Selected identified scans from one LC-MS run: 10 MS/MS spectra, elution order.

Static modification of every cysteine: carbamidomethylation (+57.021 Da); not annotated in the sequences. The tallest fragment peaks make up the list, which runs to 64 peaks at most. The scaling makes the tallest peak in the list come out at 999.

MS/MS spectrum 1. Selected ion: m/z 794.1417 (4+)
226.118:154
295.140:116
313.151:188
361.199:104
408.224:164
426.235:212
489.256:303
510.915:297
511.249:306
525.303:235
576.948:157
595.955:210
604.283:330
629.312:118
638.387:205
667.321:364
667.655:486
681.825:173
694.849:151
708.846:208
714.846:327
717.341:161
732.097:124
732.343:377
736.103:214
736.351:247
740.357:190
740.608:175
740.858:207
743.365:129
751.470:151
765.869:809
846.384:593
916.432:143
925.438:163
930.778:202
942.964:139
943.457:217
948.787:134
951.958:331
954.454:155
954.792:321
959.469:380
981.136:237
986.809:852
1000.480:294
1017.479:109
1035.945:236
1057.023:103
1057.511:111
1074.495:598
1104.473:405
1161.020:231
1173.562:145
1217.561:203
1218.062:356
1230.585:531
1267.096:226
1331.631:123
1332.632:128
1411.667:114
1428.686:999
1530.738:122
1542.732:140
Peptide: TIPAGSIVLLHACCHNPTGVDLNQDQWR selected as M+1
How sure: 99%
Interpreted peaks: internal PAG 226.118, internal NPT-H2O 295.140, internal NPT 313.151, y2 361.199, internal PAGSI 426.235, y3 489.256, internal PAGSIV 525.303, y4 604.283, y12^2 714.846, y5 732.343, y26^4 740.357, y26^4+i 740.608, y26^4+2i 740.858, y6 846.384, y24^3 930.778, y25^3 954.454, y25^3+i 954.792, y7 959.469, y26^3 986.809, y17^2 1035.945, y8 1074.495, y18^2 1104.473, y19^2 1161.020, y9 1173.562, y20^2 1217.561, y20^2+i 1218.062, y10 1230.585, y21^2 1267.096, y11 1331.631, y11+i 1332.632, y12-NH3 1411.667, y12 1428.686, y13 1542.732

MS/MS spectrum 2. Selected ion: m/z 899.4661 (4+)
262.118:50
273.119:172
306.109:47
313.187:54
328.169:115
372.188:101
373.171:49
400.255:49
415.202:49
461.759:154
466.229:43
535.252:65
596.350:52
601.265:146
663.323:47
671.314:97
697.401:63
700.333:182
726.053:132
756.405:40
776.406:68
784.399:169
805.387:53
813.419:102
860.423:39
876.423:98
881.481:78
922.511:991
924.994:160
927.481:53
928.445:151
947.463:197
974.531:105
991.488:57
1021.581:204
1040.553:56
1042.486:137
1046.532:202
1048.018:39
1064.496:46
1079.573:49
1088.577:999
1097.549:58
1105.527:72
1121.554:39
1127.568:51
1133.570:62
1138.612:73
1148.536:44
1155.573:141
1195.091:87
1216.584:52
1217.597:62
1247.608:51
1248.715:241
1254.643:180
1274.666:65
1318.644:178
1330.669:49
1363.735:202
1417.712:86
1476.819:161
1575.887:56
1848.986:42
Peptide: AVAADGWLYVSGQVPMVSGEVIDGGIVPQTHQAIK selected as M+2
How sure: 98%
Interpreted peaks: internal SGQ 273.119, b4 313.187, internal VPM 328.169, internal VSGQ 372.188, internal VSGE 373.171, internal PMVS 415.202, y8^2 461.759, y5 596.350, internal PMVSGE 601.265, internal PQTHQA 663.323, b7 671.314, y6 697.401, y21^3 726.053, a8 756.405, b8 784.399, y17^2 881.481, y8 922.511, y18^2 924.994, b9 947.463, y19^2 974.531, y9 1021.581, b10 1046.532, y21-H2O^2 1079.573, y21^2 1088.577, b11 1133.570, y12 1248.715, b13 1318.644, y13 1363.735, b14 1417.712, y14 1476.819, y15 1575.887, y18 1848.986

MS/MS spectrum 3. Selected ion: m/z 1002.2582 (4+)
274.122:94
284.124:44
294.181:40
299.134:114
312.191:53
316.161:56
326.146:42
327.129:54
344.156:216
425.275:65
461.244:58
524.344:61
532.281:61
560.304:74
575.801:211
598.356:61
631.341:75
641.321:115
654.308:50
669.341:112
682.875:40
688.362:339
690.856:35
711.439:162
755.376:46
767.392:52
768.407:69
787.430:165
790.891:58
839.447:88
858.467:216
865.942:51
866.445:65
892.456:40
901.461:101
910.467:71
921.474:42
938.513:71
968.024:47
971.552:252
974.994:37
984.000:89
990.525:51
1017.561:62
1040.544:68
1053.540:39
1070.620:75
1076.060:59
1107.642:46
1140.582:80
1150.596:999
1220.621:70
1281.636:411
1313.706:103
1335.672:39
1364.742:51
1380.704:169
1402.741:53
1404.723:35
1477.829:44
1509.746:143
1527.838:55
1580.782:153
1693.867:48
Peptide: SNAAPTLLVVDDHPMALSGTTAFLAEVMPDVAVHAAGSAR selected as M+3
How sure: 90%
Interpreted peaks: internal PTL-H2O 294.181, internal PTL 312.191, y3-NH3 316.161, b4-H2O 326.146, b4-NH3 327.129, b4 344.156, internal PTLL 425.275, y5 461.244, internal PTLLV 524.344, y6 532.281, y12^2 575.801, y13^2 641.321, y7 669.341, y14^2 690.856, y15^2 755.376, y8 768.407, y16^2 790.891, y9 839.447, y10 938.513, y11 1053.540, y12 1150.596, y36^3 1220.621, y13 1281.636, y27^2 1335.672, y14 1380.704, y15 1509.746, y16 1580.782, y17 1693.867

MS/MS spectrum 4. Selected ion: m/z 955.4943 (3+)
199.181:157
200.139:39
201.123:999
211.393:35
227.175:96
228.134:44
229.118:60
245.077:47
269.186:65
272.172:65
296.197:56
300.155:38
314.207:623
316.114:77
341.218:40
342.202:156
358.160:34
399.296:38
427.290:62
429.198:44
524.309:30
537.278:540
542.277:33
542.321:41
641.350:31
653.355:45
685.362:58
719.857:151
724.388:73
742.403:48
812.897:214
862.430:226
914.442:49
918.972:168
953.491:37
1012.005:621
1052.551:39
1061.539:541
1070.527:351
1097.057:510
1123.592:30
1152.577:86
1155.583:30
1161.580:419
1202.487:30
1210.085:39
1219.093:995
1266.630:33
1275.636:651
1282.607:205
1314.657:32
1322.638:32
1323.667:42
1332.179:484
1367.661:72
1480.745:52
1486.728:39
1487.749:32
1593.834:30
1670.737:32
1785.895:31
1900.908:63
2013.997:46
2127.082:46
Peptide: TVLLDEAVDALVWRPDGVYVDGTFGR selected as M+1
How sure: 99%
Interpreted peaks: internal LL-CO 199.181, b2 201.123, internal LL 227.175, internal LD 229.118, internal DE 245.077, b3-H2O 296.197, internal EAV 300.155, b3 314.207, internal DEA 316.114, internal LLD 342.202, internal LDE 358.160, a4 399.296, b4 427.290, internal LDEA 429.198, b5-H2O 524.309, y5 537.278, b5 542.321, b6-H2O 653.355, y13^2 719.857, b7-H2O 724.388, b7 742.403, y14^2 812.897, y15^2 862.430, y8 914.442, y16^2 918.972, y18^2 1012.005, y19^2 1061.539, y10 1070.527, y20^2 1097.057, y21-H2O^2 1152.577, b21-NH3^2 1155.583, y21^2 1161.580, y22-H2O^2 1210.085, y22^2 1219.093, y23-H2O^2 1266.630, y23^2 1275.636, y12 1282.607, y24-NH3^2 1323.667, y24^2 1332.179

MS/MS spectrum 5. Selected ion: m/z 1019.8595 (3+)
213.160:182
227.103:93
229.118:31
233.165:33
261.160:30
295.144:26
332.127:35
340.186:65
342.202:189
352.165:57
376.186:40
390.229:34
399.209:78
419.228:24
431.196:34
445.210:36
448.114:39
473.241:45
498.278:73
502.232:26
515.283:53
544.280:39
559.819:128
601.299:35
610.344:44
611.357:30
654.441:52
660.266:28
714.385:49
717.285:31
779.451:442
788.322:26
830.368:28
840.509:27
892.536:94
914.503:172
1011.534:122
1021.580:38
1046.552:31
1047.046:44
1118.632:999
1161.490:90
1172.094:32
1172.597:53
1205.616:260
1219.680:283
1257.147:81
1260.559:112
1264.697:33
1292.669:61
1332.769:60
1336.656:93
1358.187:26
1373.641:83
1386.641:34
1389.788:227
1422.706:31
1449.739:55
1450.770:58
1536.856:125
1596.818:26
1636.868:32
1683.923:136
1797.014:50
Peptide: LVEMAGLCDGDVIFFGLTPELPAIVSHR selected as M+1
How sure: 99%
Interpreted peaks: b2 213.160, internal PE 227.103, internal VE 229.118, internal IF-CO 233.165, internal IF 261.160, internal FF 295.144, internal EMA 332.127, internal PEL 340.186, b3 342.202, internal FFG 352.165, y7^2 390.229, y3 399.209, internal FGLT 419.228, internal VEMA 431.196, internal CDGD 448.114, b4 473.241, y4 498.278, b5 544.280, y10^2 559.819, b6 601.299, y11^2 610.344, y5 611.357, b7 714.385, y7 779.451, y8 892.536, y9 1021.580, y10 1118.632, b11 1161.490, y21^2 1172.094, y21^2+i 1172.597, y11 1219.680, y23^2 1257.147, b12 1260.559, y24^2 1292.669, y12 1332.769, y25^2 1358.187, b13 1373.641, y13 1389.788, y26^2 1422.706, y14 1536.856, y15 1683.923, y16 1797.014

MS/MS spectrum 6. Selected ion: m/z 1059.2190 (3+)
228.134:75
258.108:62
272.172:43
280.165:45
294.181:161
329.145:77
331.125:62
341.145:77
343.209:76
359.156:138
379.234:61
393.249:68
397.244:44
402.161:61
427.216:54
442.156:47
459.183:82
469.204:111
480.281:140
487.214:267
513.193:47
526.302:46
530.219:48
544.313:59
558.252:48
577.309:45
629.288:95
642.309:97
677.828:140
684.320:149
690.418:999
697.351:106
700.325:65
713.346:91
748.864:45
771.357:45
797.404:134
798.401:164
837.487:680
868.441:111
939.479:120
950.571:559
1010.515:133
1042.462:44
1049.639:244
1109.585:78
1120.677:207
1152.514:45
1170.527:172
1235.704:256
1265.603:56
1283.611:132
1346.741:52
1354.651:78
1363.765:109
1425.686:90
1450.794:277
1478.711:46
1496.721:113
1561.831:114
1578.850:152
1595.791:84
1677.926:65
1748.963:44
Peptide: GTAEQPLTDEQIAAAVQSQDAVLFPLSVFK selected as M+2
How sure: 99%
Interpreted peaks: internal VQ 228.134, internal EQ 258.108, y2 294.181, internal AEQ 329.145, internal SQD 331.125, b4-H2O 341.145, b4 359.156, y3 393.249, internal PLSV 397.244, internal SQDA 402.161, internal PLTD 427.216, internal QSQD 459.183, b5-H2O 469.204, y4 480.281, b5 487.214, internal PLSVF 544.313, internal PLTDEQ 684.320, y6 690.418, b7 697.351, b8 798.401, y7 837.487, y8 950.571, b10 1042.462, y9 1049.639, y10 1120.677, b11-H2O 1152.514, b11 1170.527, y11 1235.704, b12-H2O 1265.603, b12 1283.611, y12-NH3 1346.741, b13 1354.651, y12 1363.765, b14 1425.686, y13 1450.794, b15-H2O 1478.711, b15 1496.721, y14-NH3 1561.831, y14 1578.850, b16 1595.791, y15 1677.926, y16 1748.963

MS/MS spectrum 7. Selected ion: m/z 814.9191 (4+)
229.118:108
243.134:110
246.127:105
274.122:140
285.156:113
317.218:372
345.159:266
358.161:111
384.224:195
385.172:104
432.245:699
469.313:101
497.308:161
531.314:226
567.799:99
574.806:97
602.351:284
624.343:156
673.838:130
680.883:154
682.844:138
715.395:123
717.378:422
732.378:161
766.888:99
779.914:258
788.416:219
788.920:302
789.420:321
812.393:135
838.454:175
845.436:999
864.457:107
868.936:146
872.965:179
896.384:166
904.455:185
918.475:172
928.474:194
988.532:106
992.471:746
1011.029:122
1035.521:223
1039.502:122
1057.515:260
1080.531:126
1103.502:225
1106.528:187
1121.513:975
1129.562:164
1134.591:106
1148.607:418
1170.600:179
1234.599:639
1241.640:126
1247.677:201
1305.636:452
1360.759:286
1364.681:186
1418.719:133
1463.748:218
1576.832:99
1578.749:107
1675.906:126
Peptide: VIGGGIVGTHAGDLISEVCLAIEM(+15.99)GADAVDIGK selected as M+3
How sure: 99%
Interpreted peaks: internal DL 229.118, internal IE 243.134, internal CL-CO 246.127, internal CL 274.122, internal IGGG 285.156, y3 317.218, internal CLA 345.159, b5 384.224, y4 432.245, a6 469.313, b6 497.308, y5 531.314, b13^2 567.799, y6 602.351, b14^2 624.343, b15^2 680.883, b16-H2O^2 715.395, y7 717.378, b17-H2O^2 779.914, y8 788.416, b17^2 788.920, b17^2+i 789.420, b18^2 838.454, y9 845.436, b19^2 918.475, y10-CH4SO 928.474, y10 992.471, y11-CH4SO 1057.515, y11-H2O 1103.502, y11 1121.513, b13 1134.591, y12-CH4SO 1170.600, y12 1234.599, y13-CH4SO 1241.640, b14 1247.677, y13 1305.636, b15 1360.759, y14 1418.719, b17 1576.832, y15 1578.749, b18 1675.906

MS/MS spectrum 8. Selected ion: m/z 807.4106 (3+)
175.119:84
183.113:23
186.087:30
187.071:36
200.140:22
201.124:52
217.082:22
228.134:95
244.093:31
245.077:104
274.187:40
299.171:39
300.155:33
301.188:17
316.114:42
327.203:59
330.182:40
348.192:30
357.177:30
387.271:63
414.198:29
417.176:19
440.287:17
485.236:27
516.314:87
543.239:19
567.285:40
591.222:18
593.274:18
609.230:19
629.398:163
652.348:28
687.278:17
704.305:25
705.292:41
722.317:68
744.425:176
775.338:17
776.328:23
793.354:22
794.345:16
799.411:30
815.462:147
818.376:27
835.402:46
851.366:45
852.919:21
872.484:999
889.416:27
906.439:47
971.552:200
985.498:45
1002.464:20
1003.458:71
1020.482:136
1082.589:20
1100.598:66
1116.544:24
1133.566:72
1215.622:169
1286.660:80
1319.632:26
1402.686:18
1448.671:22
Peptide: ISFMNELANLADEVGADIELVR selected as M+1
How sure: 99%
Interpreted peaks: y1 175.119, b2-H2O 183.113, internal AN 186.087, internal AD 187.071, internal NL-CO 200.140, b2 201.124, internal DE-CO 217.082, internal NL 228.134, internal NE 244.093, internal DE 245.077, y2 274.187, internal LAN 299.171, internal LAD 300.155, internal ADE 316.114, b3-H2O 330.182, b3 348.192, internal NEL 357.177, y3 387.271, internal NLAD 414.198, y4 516.314, b5 593.274, y5 629.398, b6-H2O 704.305, b6-NH3 705.292, b6 722.317, y6 744.425, y7 815.462, b7-NH3 818.376, b7 835.402, y8 872.484, b8-NH3 889.416, b8 906.439, y9 971.552, b9-H2O 1002.464, b9-NH3 1003.458, b9 1020.482, y10-H2O 1082.589, y10 1100.598, b10-NH3 1116.544, b10 1133.566, y11 1215.622, y12 1286.660, b12 1319.632, b13 1448.671

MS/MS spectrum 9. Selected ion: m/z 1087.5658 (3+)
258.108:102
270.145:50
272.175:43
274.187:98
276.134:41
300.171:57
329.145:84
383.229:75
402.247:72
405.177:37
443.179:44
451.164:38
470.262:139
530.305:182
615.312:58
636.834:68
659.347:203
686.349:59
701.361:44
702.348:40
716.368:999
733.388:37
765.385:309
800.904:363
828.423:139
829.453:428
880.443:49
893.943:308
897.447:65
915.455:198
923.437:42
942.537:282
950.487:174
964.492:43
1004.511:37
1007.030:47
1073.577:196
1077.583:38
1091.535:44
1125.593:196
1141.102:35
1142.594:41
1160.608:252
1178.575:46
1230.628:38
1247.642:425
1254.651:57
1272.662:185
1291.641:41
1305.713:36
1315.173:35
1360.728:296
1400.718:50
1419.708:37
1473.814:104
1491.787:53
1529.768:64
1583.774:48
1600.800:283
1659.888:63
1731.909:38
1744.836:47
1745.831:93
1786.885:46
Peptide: TPALSPNFSPLFQEAWLLSSMLLGEQQVR selected as M+1
How sure: 95%
Interpreted peaks: internal QE 258.108, b3 270.145, internal WL-CO 272.175, y2 274.187, internal FQ 276.134, internal WL 300.171, internal QEA 329.145, b4 383.229, y3 402.247, internal FQE 405.177, b5 470.262, y4 530.305, internal PLFQE 615.312, y5 659.347, internal PLFQEA 686.349, y6 716.368, b8 828.423, y7 829.453, b9-H2O 897.447, b9 915.455, y8 942.537, y9 1073.577, b11 1125.593, y10-H2O 1142.594, y10 1160.608, y11 1247.642, b12-H2O 1254.651, b12 1272.662, y12 1360.728, b13 1400.718, y13 1473.814, b14 1529.768, b15-NH3 1583.774, b15 1600.800, y14 1659.888, b16 1786.885

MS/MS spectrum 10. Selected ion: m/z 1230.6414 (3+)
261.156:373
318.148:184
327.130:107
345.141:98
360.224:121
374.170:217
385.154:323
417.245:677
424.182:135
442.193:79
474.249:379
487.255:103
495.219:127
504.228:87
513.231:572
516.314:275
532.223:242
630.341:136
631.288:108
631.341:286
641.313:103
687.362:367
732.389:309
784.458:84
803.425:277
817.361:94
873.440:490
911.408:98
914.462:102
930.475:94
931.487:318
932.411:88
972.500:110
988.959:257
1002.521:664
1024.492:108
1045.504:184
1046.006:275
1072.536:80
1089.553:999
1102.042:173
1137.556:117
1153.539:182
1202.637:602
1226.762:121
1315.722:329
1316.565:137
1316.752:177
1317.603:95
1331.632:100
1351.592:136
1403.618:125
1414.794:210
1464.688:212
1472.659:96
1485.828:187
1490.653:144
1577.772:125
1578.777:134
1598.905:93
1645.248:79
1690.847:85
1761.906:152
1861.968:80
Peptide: ETNPAPATELEYSSPFELLIAVLLSAQATDVGVNK selected as M+2
How sure: 99%
Interpreted peaks: y2 261.156, b3-H2O 327.130, b3 345.141, y3 360.224, internal PFE 374.170, y4 417.245, b4-H2O 424.182, b4 442.193, internal PFEL 487.255, b5-H2O 495.219, b5 513.231, y5 516.314, y6 631.341, internal PATELE 641.313, y7 732.389, y8 803.425, b9 911.408, y9-NH3 914.462, y9 931.487, y10 1002.521, b10 1024.492, y11-NH3 1072.536, y11 1089.553, b11 1153.539, y12 1202.637, y13 1315.722, y14 1414.794, b14-H2O 1472.659, y15 1485.828, b14 1490.653, y16 1598.905

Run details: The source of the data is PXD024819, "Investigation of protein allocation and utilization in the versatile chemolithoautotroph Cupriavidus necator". Organism: Cupriavidus necator H16. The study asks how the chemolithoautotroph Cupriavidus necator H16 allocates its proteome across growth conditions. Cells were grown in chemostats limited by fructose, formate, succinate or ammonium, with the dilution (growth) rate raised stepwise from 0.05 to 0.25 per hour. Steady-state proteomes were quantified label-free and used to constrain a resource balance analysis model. Experimental condition: strain: H16 (DSM 428); genome: GCA_000009285.2; material: whole cells; setting: chemostat steady state; medium: minimal medium, ammonium limitation (fructose carbon source); dilution rate: 0.20 per hour. Protein digestion was performed with trypsin. Fragment spectra were generated by HCD and measured on Q Exactive HF.